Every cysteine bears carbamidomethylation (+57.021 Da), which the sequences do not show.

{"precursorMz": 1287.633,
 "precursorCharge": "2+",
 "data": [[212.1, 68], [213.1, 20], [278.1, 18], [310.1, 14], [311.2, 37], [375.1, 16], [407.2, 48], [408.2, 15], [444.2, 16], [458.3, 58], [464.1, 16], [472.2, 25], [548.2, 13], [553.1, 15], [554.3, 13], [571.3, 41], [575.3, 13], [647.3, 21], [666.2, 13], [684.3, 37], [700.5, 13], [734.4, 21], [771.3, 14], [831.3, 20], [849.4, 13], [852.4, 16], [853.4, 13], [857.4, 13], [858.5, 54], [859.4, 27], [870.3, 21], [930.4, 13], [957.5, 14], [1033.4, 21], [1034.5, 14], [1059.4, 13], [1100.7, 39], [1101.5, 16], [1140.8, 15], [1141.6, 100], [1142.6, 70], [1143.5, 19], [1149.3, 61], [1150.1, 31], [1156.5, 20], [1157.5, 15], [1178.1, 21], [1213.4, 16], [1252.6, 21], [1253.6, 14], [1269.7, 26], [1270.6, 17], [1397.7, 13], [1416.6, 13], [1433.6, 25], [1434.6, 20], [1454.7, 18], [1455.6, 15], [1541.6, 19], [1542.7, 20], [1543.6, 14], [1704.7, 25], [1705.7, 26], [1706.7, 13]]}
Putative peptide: YGGPPPDSVYSGQQPSVGTEIFVGK[Label:13C(6)15N(2)]
How sure: 99%
Mods: a heavy SILAC label on K25 | Elemental formula: C110[13C]6H172N26[15N]2O38 | Monoisotopic mass: 2573.2529 Da | Explained intensity: 69% | Cleavages seen: 18 of 24 | Source protein: Heterogeneous nuclear ribonucleoprotein Q (SYNCRIP, O60506) | Location: 144-168 | Neutral mass: 2573.251 Da | Residues whose order the peaks leave open: Y1-G3, P6-D7, P15-S16, G18-T19, G24-K25
Matched peaks: 212.1 y2 | 278.1 b3 | 311.2 y3 | 375.1 b4 | 444.2 a5 | 458.3 y4 | 472.2 b5 | 571.3 y5 | 666.2 b7-H2O | 684.3 b7 | 700.5 y6 | 771.3 b8 | 852.4 b9-H2O | 858.5 y8 | 859.4 y8 13C | 870.3 b9 | 957.5 y9 | 1033.4 b10 | 1034.5 b10 13C | 1100.7 y21++ | 1141.6 y11 | 1142.6 y11 13C | 1149.3 y22++ | 1252.6 y12-NH3 | 1253.6 y12-NH3 13C | 1269.7 y12 | 1270.6 y12 13C | 1397.7 y13 | 1416.6 b14-NH3 | 1433.6 b14 | 1434.6 b14 13C | 1454.7 y14 | 1455.6 y14 13C | 1541.6 y15 | 1542.7 y15 13C | 1704.7 y16 | 1705.7 y16 13C

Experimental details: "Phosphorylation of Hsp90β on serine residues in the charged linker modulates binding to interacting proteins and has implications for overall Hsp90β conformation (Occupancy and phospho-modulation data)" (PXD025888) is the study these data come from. Organism of origin: Homo sapiens. Which instrument? Orbitrap Fusion. Expect fragment mass errors of up to 0.5 m/z.